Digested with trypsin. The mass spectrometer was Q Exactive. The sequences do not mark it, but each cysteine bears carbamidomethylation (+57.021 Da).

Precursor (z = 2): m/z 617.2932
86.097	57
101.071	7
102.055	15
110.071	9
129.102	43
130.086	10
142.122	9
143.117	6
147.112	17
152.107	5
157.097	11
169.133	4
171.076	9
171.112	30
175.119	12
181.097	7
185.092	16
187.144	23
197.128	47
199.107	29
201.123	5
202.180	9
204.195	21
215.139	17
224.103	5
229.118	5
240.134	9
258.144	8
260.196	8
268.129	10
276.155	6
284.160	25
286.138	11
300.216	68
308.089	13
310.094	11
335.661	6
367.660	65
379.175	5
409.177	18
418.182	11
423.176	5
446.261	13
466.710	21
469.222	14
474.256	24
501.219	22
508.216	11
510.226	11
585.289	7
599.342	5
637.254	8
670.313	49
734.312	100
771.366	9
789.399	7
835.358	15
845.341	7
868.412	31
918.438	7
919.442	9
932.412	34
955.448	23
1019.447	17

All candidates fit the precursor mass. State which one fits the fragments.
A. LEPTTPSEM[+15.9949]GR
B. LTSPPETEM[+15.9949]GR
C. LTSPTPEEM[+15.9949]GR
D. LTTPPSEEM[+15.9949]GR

C fits best. The matched b and y ions number 3 for A, 10 for B, 13 for C and 7 for D.

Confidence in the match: 99%
Peak identities:
ion	m/z
y1	175.119
y3	379.175
y4	508.216
y5	637.254
y6	734.312
y6++	367.660
y7	835.358
y7++	418.182
y8	932.412
y8++	466.710
y9	1019.447
y9++	510.226
b2	215.139
y6-CH4SO	670.313
y6-CH4SO++	335.661
y7-CH4SO	771.366
y7-H2O++	409.177
y8-CH4SO	868.412
y9-CH4SO	955.448
y9-H2O++	501.219
b2-H2O	197.128
b3-H2O	284.160
a2	187.144
prec-CH4SO++	585.289
internal-SP-CO	157.097
internal-PT-CO	171.112
internal-PT-H2O	181.097
internal-SP	185.092
internal-PT	199.107
internal-TSP-H2O	268.129
internal-TSP	286.138
imm(L/I)	86.097
imm(E)	102.055